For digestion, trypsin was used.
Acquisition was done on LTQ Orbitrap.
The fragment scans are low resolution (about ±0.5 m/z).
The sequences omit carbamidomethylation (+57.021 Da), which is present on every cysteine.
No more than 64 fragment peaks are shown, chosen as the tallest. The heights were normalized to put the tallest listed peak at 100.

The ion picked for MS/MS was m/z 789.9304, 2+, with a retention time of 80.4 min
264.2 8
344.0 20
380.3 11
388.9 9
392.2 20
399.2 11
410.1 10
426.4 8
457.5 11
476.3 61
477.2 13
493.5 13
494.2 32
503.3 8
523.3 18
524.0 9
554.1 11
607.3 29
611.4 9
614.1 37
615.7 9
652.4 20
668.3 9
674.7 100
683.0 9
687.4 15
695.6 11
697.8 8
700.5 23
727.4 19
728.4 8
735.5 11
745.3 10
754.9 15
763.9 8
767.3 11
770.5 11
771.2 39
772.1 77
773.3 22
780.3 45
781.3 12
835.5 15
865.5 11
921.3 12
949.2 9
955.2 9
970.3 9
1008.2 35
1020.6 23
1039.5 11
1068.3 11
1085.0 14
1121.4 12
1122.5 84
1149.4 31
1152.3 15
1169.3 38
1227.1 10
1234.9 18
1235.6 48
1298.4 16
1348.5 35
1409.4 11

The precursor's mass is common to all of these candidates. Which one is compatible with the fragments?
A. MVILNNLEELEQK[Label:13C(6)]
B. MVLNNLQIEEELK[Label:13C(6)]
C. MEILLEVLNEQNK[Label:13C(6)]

A = MVILNNLEELEQK[Label:13C(6)].

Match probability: 0.99
Explained peaks: {"b3": 344.0, "y3": 410.1, "y4": 523.3, "b5-NH3": 554.1, "y5": 652.4, "y11++": 674.7, "y8": 1008.2, "y9": 1122.5, "b10-NH3": 1152.3, "b10": 1169.3, "y10": 1235.6, "b11": 1298.4, "y11": 1348.5, "b12-NH3": 1409.4}